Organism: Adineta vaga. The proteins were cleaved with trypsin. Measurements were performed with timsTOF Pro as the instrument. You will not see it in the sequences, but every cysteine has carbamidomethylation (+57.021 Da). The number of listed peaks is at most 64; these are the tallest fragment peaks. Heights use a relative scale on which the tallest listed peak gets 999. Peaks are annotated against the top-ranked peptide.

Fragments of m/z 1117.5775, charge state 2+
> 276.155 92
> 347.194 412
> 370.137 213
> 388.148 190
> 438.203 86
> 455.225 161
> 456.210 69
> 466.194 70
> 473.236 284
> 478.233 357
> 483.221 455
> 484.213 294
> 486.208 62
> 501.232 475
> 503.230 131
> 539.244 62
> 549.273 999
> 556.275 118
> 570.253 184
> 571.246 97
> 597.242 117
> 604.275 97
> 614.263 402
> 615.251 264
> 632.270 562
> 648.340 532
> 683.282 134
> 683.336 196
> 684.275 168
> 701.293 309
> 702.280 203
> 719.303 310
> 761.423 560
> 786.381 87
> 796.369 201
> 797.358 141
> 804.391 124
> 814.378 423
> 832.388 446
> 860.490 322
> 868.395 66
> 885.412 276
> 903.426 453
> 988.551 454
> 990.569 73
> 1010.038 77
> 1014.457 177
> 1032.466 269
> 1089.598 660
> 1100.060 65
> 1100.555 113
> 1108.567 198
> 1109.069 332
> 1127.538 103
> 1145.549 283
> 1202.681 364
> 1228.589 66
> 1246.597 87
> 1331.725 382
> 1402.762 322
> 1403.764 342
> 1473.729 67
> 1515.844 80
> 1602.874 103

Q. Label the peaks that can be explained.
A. 276.155 -> y2, 347.194 -> y3, 370.137 -> b4-H2O, 388.148 -> b4, 473.236 -> a5, 478.233 -> y4, 483.221 -> b5-H2O, 501.232 -> b5, 549.273 -> y5, 604.275 -> a6, 614.263 -> b6-H2O, 615.251 -> b6-NH3, 632.270 -> b6, 648.340 -> y6, 701.293 -> b7-H2O, 702.280 -> b7-NH3, 719.303 -> b7, 761.423 -> y7, 804.391 -> a8, 814.378 -> b8-H2O, 832.388 -> b8, 860.490 -> y8, 885.412 -> b9-H2O, 903.426 -> b9, 988.551 -> y9, 1014.457 -> b10-H2O, 1032.466 -> b10, 1089.598 -> y10, 1108.567 -> p-H2O(2+), 1109.069 -> p-NH3(2+), 1127.538 -> b11-H2O, 1145.549 -> b11, 1202.681 -> y11, 1228.589 -> b12-H2O, 1246.597 -> b12, 1331.725 -> y12, 1402.762 -> y13, 1403.764 -> y13+i, 1473.729 -> b14, 1515.844 -> y14, 1602.874 -> y15

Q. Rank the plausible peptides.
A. ESNGLMSLAELTQVLVAMAEK (confidence 99%)